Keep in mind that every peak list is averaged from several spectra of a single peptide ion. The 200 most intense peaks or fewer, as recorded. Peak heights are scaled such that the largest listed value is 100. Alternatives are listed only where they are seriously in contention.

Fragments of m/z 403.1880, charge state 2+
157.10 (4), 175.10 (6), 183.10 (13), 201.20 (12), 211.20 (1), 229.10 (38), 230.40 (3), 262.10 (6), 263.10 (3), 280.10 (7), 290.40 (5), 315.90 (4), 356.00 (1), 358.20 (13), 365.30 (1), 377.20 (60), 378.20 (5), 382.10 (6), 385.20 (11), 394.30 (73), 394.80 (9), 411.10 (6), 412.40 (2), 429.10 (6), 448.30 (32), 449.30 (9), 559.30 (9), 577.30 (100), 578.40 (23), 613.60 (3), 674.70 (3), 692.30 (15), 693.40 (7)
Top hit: LDEASDR
Confidence: secure, 99%
PTMs: none
Chemical formula: C31H52N10O15
Intensity explained: 85%
Backbone bonds with an ion: 5 of 6
Source protein: Transcription-repair-coupling factor (mfd, P30958)
Protein's organism: Escherichia coli
Peak assignments: [(157.10, "y1-18"), (175.10, "y1"), (201.20, "a2"), (211.20, "b2-18"), (229.10, "b2"), (280.10, "y5-18^2+"), (358.20, "b3"), (377.20, "y3"), (378.20, "y3 M+1"), (394.30, "p-18^2+"), (429.10, "b4"), (448.30, "y4"), (449.30, "y4 M+1"), (559.30, "y5-18"), (577.30, "y5"), (578.40, "y5 M+1"), (692.30, "y6"), (693.40, "y6 M+1")]

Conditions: Source organism: Escherichia coli. For these spectra the fragmentation method was CID. Fragments were measured at unit resolution, so match them within 0.5 m/z.